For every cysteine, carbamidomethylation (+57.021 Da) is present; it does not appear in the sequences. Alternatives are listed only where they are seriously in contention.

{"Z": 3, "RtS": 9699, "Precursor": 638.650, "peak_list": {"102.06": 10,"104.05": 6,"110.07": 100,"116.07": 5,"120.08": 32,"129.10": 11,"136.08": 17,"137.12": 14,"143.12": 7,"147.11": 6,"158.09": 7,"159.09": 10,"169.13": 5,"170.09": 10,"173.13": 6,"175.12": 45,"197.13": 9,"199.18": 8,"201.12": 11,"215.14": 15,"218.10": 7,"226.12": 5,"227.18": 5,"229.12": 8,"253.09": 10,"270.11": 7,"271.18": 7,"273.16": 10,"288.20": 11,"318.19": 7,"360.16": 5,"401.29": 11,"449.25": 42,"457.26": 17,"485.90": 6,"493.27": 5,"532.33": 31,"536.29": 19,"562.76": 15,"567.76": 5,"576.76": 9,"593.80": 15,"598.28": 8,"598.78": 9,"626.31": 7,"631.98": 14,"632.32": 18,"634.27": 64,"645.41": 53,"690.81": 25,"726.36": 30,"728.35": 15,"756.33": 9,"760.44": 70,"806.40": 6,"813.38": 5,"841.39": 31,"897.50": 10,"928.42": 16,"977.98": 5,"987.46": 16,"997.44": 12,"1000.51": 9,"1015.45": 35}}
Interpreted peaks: y1+ +R = 175.12, y2+ +L = 288.20, y3+ +L = 401.29, y4+ +M = 532.33, y5+ +L = 645.41, y6+ +D = 760.44, y7+ +H = 897.50, y7++ = 449.25, y9++ +SS = 536.29, y10++ +D = 593.80, y13++ +PGD = 728.35, y13+++ = 485.90, y14++ +R = 806.40, y1-NH3+ = 158.09, y2-NH3+ = 271.18, LL-CO internal = 199.18, DL-CO internal = 201.12, LL internal = 227.18, DL internal = 229.12, HD internal = 253.09, PGD internal = 270.11, DLM internal = 360.16, imm(M) = 104.05, imm(H) = 110.07, imm(F) = 120.08
Candidate sequences:
1. [Acetyl]-FLRPGDDSSHDLMLLR [0.90]
Mods: acetylation on the N-terminus; Explained intensity: 51%; Bond coverage: 11 of 15; Protein match: Prostate-specific antigen (KLK3, P07288); Observed mass: 1912.928 Da; Stretches of unproven order: F1-L2, P4-D6

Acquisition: Taxon: Homo sapiens. Recorded for this sample: material: prostate tissue, formalin-fixed paraffin-embedded; method: Super-SILAC spike-in standard, SAX fractionation, Q Exactive; extract: whole cell protein extract, FASP digest. The protease here was trypsin. The method of fragmentation was HCD.